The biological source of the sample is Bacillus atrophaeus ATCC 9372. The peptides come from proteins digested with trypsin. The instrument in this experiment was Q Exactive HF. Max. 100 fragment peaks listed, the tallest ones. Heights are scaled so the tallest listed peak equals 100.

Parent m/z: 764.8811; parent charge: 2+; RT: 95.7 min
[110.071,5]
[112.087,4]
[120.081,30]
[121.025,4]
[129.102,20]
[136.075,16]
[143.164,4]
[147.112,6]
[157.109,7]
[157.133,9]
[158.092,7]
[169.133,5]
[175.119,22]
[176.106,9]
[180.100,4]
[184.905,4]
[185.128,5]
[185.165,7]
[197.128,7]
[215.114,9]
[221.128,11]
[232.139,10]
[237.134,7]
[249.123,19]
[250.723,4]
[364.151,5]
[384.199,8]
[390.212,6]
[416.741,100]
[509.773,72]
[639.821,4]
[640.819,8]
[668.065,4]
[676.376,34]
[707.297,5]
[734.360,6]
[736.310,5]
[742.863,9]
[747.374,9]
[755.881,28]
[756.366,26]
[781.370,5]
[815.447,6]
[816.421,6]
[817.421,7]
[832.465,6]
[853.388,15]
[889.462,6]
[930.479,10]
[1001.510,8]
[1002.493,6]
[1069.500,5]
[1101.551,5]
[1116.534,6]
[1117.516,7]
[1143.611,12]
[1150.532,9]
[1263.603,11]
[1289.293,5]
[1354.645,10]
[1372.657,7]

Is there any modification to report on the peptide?
No, none.

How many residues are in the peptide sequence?
13 amino acid residues.

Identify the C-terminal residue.
Arginine, symbol R.

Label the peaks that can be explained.
- y(7) 2+, 416.741
- y(9) 2+, 509.773
- y(6), 676.376
- Imm-F, 120.081
- precursor-H2O 2+, 755.881
- precursor-NH3 2+, 756.366
- y(1), 175.119
- b(2), 249.123
- b(7), 853.388
- y(11)-NH3, 1263.603
- a(2), 221.128
- b(12), 1354.645
- y(8)-NH3, 930.479
- y(2), 232.139
- y(2)-NH3, 215.114
- y(11) 2+, 640.819
- y(9)-NH3, 1001.510
- y(1)-NH3, 158.092
- y(1)-H2O, 157.109
- y(10)-NH3, 1116.534
- y(7)-NH3, 815.447
- int(TFD), 364.151
- Imm-R-NH3, 112.087

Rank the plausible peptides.
FTFDADRPFSIGR (confidence 99%)

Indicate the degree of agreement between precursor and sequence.
Error in ppm: +0.4 (calculated m/z 764.8808).